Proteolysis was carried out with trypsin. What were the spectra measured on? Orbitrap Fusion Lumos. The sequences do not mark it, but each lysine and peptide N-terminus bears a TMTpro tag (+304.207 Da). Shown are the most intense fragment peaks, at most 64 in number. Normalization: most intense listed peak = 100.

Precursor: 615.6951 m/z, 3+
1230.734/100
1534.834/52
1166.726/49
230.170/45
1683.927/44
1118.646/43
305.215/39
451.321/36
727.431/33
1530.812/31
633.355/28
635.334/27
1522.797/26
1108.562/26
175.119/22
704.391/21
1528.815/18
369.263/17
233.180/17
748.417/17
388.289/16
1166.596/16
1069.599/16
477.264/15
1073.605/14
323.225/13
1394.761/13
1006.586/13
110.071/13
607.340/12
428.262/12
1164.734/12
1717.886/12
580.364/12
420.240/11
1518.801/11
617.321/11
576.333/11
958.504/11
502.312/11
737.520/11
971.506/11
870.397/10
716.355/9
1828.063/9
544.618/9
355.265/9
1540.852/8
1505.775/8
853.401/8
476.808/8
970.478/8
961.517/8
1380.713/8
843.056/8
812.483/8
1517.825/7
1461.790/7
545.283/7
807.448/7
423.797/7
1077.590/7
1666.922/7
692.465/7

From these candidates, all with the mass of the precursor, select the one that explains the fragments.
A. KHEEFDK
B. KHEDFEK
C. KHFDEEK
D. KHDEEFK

B, KHEDFEK. Ion types: b and y; matched: 7 for A, 11 for B, 8 for C and 8 for D.

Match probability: 0.99
Fragment assignments:
- 451.321: y1
- 580.364: y2
- 727.431: y3
- 971.506: y5
- 1108.562: y6
- 737.520: b1
- 369.263: b1++
- 502.312: b3++
- 1118.646: b4
- 633.355: b5++
- 1394.761: b6
- 110.071: immonium H
- 305.215: cleaved tag